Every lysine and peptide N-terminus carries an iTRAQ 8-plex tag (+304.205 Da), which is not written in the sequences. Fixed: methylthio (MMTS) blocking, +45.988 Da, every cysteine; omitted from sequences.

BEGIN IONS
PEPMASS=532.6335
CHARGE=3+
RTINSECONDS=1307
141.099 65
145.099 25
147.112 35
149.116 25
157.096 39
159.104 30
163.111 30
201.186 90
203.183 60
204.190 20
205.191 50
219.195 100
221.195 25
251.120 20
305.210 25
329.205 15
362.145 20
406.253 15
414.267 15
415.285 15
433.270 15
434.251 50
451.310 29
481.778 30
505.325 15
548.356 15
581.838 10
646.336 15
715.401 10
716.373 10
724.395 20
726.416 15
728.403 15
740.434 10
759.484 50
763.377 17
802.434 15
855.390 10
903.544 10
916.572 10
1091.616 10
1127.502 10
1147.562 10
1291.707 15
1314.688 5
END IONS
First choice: EAEEREPK - strong, 90%
Modified residues: only the fixed ones; Chemical formula: C54[13C]14H114N18[15N]2O23; Calculated monoisotopic mass: 1594.8776 Da; Precursor mass error: +0.7 ppm; Intensity explained: 17%; Protein: Golgi apparatus protein 1 (GLG1, Q92896); Location: 277-284; Measured neutral mass: 1594.879 Da; Residues whose order the peaks leave open: R5-E6
Ions assigned:
| m/z | ion |
|---|---|
| 434.251 | b1+ |
| 481.778 | y5++ |
| 451.310 | y1+ |
| 305.210 | cleaved tag |
| 763.377 | b4+ |
| 406.253 | a1+ |
| 548.356 | y2+ |
| 1091.616 | y6+ |

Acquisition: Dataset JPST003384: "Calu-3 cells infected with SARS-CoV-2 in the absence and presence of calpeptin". The sample was sourced from Homo sapiens. The digestion used trypsin. The mass spectrometer used for acquisition was TripleTOF 5600.